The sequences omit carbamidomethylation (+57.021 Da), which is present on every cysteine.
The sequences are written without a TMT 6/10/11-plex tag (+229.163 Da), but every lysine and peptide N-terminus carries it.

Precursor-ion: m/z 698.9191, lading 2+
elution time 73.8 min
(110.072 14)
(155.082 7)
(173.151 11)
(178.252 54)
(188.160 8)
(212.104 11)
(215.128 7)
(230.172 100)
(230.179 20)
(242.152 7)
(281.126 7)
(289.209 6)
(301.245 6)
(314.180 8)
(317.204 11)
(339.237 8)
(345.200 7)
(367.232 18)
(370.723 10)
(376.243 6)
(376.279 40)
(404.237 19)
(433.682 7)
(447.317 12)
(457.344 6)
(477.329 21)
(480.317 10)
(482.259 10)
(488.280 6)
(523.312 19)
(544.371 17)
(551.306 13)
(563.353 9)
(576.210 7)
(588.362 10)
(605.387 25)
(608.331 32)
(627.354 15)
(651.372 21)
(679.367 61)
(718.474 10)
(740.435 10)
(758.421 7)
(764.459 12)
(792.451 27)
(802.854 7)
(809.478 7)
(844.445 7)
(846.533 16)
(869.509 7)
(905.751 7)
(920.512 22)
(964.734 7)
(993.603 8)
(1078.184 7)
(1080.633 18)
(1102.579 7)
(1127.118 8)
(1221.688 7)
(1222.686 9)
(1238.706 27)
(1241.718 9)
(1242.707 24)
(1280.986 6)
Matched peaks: 376.279 y1 +K; 477.329 y2 +T; 605.387 y3 +Q; 718.474 y4 +I; 846.533 y6 +GA; 993.603 y7 +F; 1080.633 y8 +S; 317.204 b1 +S; 404.237 b2 +S; 551.306 b3 +F; 608.331 b4 +G; 679.367 b5 +A; 792.451 b6 +I; 920.512 b7 +Q; 588.362 y3-NH3; 289.209 a1; 376.243 a2; 523.312 a3; 651.372 a5; 764.459 a6; 242.152 GAI internal; 230.172 whole tag
Top hit: SSFGAIQTK - secure, 99%
Mods: only the fixed ones
Formula: C57[13C]8H107N13[15N]2O18
Precursor error: +7.8 ppm
Intensity explained: 52%
Cleavages seen: 8 of 8
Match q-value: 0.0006
Organism: Desulfitobacterium hafniense
Measured neutral mass: 1395.824 Da
Termini: one end was not made by the enzyme

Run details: The sample was obtained from Desulfitobacterium hafniense DCB-2. Sample conditions: strain: DCB-2; material: cells; extract: OFF-Gel peptide fraction; fraction: 12. The protein sample was treated with trypsin for digestion. Measured on Orbitrap Fusion Lumos (HCD).